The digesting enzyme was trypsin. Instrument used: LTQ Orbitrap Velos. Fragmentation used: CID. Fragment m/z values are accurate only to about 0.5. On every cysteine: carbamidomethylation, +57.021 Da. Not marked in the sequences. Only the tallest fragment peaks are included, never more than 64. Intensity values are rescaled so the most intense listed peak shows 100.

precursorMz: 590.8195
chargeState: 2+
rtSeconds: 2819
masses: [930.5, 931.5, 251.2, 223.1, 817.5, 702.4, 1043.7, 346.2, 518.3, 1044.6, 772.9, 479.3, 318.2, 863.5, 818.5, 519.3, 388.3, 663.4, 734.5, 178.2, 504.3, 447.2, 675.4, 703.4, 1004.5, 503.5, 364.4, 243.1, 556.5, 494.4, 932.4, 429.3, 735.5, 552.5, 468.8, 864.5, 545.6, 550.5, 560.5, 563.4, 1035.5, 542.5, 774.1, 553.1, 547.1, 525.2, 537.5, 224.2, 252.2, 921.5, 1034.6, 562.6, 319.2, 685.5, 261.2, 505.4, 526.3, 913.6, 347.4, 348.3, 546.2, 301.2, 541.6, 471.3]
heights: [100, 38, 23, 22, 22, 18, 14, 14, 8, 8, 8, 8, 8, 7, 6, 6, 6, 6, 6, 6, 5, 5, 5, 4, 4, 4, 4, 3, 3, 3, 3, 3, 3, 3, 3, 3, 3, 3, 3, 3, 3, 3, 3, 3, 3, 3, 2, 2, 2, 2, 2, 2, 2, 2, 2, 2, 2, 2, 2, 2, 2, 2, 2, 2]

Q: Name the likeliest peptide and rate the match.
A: HILDLAAEGNK [99%]

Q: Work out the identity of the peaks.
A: 223.1 [a2] | 243.1 [y2-H2O] | 251.2 [b2] | 261.2 [y2] | 301.2 [y3-NH3] | 318.2 [y3] | 346.2 [b3-H2O] | 364.4 [b3] | 429.3 [y4-H2O] | 447.2 [y4] | 479.3 [b4] | 518.3 [y5] | 663.4 [b6] | 702.4 [y7] | 703.4 [y7 M+1] | 734.5 [b7] | 735.5 [b7 M+1] | 817.5 [y8] | 818.5 [y8 M+1] | 863.5 [b8] | 864.5 [b8 M+1] | 913.6 [y9-NH3] | 930.5 [y9] | 931.5 [y9 M+1] | 1034.6 [b10] | 1043.7 [y10] | 1044.6 [y10 M+1]

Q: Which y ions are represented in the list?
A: y2, y3, y4, y5, y7, y8, y9 and y10.